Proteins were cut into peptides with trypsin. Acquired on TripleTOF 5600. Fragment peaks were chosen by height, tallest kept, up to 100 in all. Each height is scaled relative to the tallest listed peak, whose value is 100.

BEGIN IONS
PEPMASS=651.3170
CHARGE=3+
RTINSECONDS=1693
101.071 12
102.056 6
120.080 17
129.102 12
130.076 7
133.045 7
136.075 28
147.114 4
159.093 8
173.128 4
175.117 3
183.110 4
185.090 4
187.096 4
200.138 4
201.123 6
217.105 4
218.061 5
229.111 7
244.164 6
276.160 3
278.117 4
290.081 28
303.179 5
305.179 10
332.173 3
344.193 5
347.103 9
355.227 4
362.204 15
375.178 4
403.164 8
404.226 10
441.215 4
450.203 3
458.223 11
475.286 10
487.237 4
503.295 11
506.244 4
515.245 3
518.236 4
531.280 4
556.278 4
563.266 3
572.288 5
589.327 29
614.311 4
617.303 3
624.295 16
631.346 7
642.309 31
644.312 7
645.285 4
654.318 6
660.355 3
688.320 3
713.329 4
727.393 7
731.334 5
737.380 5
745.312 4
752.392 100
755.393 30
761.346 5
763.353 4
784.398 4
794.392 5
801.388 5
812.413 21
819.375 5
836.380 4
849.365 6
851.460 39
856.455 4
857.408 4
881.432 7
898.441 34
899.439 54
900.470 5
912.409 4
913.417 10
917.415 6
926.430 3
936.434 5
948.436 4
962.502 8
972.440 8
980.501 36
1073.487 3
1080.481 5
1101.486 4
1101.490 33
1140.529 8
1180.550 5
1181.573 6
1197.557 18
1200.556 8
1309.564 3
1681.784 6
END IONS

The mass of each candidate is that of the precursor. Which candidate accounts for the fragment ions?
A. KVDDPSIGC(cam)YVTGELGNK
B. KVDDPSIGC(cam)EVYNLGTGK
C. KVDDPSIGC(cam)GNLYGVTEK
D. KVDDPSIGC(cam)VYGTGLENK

B. Per candidate, the matched b and y ions number 11 for A, 17 for B, 12 for C and 12 for D.

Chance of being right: 99%
Interpreted peaks: {"102.056": "imm E", "129.102": "y1-H2O", "136.075": "imm Y", "147.114": "y1", "173.128": "int. SI-CO", "185.090": "int. PS", "201.123": "int. SI", "290.081": "int. C(cam)E", "305.179": "y3", "344.193": "y4-H2O", "347.103": "int. GC(cam)E", "362.204": "y4", "458.223": "b4", "475.286": "y5", "589.327": "y6", "614.311": "a6", "624.295": "b6-H2O", "642.309": "b6", "727.393": "a7", "737.380": "b7-H2O", "752.392": "y7", "755.393": "b7", "794.392": "b8-H2O", "812.413": "b8", "851.460": "y8", "962.502": "y9-H2O", "972.440": "b9", "980.501": "y9", "1073.487": "a10", "1101.490": "b10", "1140.529": "y10", "1197.557": "y11", "1200.556": "b11"}